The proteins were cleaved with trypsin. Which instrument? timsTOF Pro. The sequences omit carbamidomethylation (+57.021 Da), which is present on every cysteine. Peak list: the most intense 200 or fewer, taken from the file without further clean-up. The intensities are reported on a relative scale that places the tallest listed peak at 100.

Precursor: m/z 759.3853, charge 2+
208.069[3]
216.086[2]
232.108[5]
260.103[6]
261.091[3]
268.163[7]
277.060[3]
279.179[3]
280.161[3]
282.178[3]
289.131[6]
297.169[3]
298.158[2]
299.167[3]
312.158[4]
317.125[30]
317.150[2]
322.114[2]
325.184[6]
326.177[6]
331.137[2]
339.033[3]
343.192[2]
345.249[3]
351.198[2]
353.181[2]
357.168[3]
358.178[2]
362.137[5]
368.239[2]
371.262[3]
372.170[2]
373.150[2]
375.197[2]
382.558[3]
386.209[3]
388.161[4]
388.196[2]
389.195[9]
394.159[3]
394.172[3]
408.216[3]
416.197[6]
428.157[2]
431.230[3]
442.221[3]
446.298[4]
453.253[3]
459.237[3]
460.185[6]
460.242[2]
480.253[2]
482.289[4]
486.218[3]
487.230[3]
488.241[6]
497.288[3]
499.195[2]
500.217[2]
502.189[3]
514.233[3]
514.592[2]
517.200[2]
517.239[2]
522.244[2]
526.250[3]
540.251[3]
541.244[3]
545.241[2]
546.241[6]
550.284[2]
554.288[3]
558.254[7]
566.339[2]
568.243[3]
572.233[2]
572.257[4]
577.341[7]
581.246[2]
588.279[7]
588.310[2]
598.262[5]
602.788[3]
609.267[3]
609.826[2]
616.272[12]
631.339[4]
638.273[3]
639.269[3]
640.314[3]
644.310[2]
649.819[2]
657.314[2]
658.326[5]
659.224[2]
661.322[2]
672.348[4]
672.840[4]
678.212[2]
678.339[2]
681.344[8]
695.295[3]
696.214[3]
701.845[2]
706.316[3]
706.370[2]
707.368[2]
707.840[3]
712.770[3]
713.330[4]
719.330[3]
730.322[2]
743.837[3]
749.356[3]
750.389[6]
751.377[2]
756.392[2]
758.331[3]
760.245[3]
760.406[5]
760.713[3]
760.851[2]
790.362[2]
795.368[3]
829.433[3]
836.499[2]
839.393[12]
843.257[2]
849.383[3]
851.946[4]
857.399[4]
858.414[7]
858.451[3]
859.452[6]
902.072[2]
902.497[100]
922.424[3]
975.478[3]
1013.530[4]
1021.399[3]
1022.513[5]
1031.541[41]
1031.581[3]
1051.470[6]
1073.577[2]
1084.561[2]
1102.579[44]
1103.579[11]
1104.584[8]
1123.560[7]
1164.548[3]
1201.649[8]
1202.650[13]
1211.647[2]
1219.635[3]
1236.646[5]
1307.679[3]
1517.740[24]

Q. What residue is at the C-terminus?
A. K, lysine.

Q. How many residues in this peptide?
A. 14 residues.

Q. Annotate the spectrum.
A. 345.249 (y3), 446.298 (y4), 577.341 (y5), 706.370 (y6), 902.497 (y8), 1031.541 (y9), 1102.579 (y10), 1201.649 (y11), 681.344 (y12++), 317.125 (b3), 416.197 (b4), 487.230 (b5), 616.272 (b6), 713.330 (b7), 1013.530 (y9-H2O), 1084.561 (y10-H2O), 672.348 (y12-H2O++), 672.840 (y12-NH3++), 598.262 (b6-H2O), 289.131 (a3), 459.237 (a5), 588.279 (a6), 750.389 (parent-H2O++), 261.091 (int(EM)), 362.137 (int(EMT)), 431.230 (int(MTVV)), 460.185 (int(CVAE)), 460.242 (a5 M+1), 1103.579 (y10 M+1), 1104.584 (y10 M+2)

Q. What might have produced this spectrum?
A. {"GVCVAEPVEMTVVK": "99%"}

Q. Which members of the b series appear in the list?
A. b3, b4, b5, b6 and b7.

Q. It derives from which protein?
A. Uncharacterized protein (LOC110530587, A0A8C7VW61, Oncorhynchus mykiss), residues 806 to 819; the same sequence is also encoded elsewhere (other genes: 2).